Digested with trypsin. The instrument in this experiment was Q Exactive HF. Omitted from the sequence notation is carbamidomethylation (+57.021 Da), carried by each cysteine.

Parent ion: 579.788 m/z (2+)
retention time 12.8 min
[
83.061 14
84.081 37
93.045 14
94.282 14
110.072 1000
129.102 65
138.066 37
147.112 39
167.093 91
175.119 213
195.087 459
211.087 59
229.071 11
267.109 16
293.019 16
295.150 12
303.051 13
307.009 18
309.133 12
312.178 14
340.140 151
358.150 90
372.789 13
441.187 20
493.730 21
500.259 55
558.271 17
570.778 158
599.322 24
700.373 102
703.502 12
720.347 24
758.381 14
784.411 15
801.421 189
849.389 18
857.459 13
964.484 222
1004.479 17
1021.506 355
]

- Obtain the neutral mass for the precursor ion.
  Result 1157.561 Da; calc: (m/z − 1.00728) × 2.

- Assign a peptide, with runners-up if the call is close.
  HGYTTVTSHR
ID confidence: very strong, 99%

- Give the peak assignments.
  110.072 → H immonium
167.093 → a2
175.119 → y1
195.087 → b2
295.150 → y2-NH3
312.178 → y2
340.140 → b3-H2O
358.150 → b3
441.187 → b4-H2O
500.259 → y4
570.778 → precursor-H2O²⁺
599.322 → y5
700.373 → y6
801.421 → y7
964.484 → y8
1004.479 → y9-NH3
1021.506 → y9